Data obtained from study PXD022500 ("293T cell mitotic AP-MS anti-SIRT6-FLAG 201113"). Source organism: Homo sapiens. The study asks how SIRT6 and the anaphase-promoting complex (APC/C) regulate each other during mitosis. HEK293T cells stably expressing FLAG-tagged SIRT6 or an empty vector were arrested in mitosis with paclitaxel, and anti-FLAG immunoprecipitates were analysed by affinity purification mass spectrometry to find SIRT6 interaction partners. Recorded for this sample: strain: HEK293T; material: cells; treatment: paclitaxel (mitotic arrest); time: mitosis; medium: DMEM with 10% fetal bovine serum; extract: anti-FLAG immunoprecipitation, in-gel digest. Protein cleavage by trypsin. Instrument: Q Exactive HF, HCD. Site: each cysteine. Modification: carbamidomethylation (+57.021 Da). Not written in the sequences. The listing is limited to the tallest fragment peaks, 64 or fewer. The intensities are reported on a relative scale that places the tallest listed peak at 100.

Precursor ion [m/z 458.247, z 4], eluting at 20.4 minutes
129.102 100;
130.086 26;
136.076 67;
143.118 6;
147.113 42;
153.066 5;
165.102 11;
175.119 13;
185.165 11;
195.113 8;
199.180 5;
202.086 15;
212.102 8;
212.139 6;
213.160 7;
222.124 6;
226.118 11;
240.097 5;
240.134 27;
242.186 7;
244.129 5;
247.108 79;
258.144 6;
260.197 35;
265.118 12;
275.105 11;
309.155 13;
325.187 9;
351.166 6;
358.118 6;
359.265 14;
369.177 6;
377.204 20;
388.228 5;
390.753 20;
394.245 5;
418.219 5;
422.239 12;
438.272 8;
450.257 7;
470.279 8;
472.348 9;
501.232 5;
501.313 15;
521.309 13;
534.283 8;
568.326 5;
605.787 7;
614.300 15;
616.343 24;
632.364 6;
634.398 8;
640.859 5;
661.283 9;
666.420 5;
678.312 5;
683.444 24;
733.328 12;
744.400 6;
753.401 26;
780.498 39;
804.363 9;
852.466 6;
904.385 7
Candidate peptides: {"EYEKEQDKPPNLVLK": "99%"}
Modified residues: none
Elemental formula: C82H132N20O27
Share of listed intensity explained: 51%
Bond coverage: 8 of 14
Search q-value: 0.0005
Organism: Homo sapiens
Peak annotations: 147.113 y1 | 260.197 y2 | 359.265 y3 | 472.348 y4 | 683.444 y6 | 780.498 y7 | 390.753 y7++ | 640.859 y11++ | 470.279 y12+++ | 129.102 y1-H2O | 130.086 y1-NH3 | 242.186 y2-H2O | 666.420 y6-NH3 | 275.105 b2-H2O | 661.283 b5-H2O | 265.118 a2 | 309.155 internal PPN | 325.187 internal PNL | 422.239 internal PPNL | 501.232 internal KEQD | 521.309 internal PPNLV | 136.076 imm(Y)